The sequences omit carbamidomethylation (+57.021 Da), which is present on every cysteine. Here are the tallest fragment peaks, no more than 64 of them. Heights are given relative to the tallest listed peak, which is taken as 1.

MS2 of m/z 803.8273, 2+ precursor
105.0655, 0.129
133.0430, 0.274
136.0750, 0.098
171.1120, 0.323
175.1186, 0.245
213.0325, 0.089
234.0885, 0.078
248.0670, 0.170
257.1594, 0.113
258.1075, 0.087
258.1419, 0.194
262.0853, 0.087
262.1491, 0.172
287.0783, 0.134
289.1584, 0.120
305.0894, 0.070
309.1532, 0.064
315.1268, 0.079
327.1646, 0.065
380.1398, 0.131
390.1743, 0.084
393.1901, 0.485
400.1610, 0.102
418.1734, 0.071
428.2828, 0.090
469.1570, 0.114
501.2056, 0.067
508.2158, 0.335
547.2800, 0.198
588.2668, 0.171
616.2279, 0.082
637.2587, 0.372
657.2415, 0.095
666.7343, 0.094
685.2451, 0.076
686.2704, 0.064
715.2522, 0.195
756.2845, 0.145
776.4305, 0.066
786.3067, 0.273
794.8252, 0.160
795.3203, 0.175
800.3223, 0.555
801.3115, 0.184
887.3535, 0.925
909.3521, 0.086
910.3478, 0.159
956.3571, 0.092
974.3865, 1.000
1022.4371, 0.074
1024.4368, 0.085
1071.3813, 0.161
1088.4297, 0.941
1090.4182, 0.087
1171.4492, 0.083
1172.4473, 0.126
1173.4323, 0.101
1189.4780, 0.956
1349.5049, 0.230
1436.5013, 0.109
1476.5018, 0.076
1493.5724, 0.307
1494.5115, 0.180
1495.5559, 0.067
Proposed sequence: IGSCTNSSYEDMSR (99%)
Elemental formula: C62H99N19O27S2
Calculated monoisotopic mass: 1605.6399 Da
Precursor mass error: +0.1 ppm
Backbone bonds with an ion: 13 of 13
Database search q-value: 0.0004
Order not shown by the fragments: none
What each peak is: imm C(cam) (133.0430), imm Y (136.0750), b2 (171.1120), y1 (175.1186), internal CT-CO (234.0885), internal SC (248.0670), b3 (258.1419), internal CT (262.0853), y2 (262.1491), internal GSC-H2O (287.0783), internal GSC (305.0894), y3 (393.1901), b4-H2O (400.1610), b4 (418.1734), b5-H2O (501.2056), y4 (508.2158), y5 (637.2587), p-H2O++ (794.8252), p-H2O++ iso1 (795.3203), y6 (800.3223), y7 (887.3535), y8 (974.3865), y9 (1088.4297), y10-NH3 (1172.4473), y10 (1189.4780), y11 (1349.5049), y13 (1493.5724)

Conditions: For digestion, trypsin was used. Fragmentation was done with HCD.